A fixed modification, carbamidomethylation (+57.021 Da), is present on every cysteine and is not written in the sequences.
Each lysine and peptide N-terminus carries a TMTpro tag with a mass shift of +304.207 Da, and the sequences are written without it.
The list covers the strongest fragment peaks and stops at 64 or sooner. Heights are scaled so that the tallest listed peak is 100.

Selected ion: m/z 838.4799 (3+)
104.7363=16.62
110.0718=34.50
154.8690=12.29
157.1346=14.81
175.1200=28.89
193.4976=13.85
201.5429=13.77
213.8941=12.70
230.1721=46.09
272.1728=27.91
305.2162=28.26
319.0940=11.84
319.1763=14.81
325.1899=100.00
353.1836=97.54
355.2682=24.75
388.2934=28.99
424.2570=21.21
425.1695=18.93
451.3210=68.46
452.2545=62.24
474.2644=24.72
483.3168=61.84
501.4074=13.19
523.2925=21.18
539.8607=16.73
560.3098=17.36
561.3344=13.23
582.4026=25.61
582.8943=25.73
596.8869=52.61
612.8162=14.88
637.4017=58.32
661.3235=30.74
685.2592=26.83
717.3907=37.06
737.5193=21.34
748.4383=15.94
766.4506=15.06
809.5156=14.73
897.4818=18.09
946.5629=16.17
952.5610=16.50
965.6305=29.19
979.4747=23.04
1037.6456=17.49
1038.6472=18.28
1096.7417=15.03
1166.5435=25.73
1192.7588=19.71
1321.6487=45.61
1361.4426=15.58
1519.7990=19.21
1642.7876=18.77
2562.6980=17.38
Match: KVEINPPDDMEWK
P(correct): 90%
Mods: only the fixed ones | Monoisotopic mass: 2512.3817 Da | Intensity explained: 39% | Organism: Mus musculus | Observed mass: 2512.418 Da | Order taken from the database: V2-E3, P6-D9
Annotation: 325.1899: internal INP, 451.3210: y1, 483.3168: b3++, 637.4017: y2, 596.8869: b5++, 1321.6487: y8, 661.3235: y8++, 965.6305: b3, 305.2162: tag ion, 737.5193: b1, 1192.7588: b5, 425.1695: internal PPDD, 897.4818: y4, 539.8607: b4++, 748.4383: y3-H2O, 766.4506: y3

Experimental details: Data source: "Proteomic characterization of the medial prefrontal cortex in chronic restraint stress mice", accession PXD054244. Source species: Mus musculus. Experimental condition: material: medial prefrontal cortex. The proteins had been digested by trypsin. Acquisition instrument: Orbitrap Fusion Lumos.